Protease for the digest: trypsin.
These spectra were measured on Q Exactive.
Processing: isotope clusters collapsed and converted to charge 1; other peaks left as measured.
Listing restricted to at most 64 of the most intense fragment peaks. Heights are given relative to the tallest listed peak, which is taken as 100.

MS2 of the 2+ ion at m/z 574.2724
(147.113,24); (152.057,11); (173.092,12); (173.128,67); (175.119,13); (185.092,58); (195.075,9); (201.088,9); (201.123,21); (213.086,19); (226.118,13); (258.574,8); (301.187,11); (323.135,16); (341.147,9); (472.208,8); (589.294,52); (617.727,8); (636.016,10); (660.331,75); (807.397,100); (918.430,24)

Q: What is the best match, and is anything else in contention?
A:
1) DPQFAGEQQK (prob. 99%)

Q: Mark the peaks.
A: y1 +K = 147.113 | y5 = 589.294 | y6 +A = 660.331 | y7 +F = 807.397 | b2 +DP = 213.086 | b3 +Q = 341.147 | y8-NH3 = 918.430 | b2-H2O = 195.075 | b3-H2O = 323.135 | a2 = 185.092 | int(PQ) = 226.118

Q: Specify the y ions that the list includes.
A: y1, y5, y6 and y7.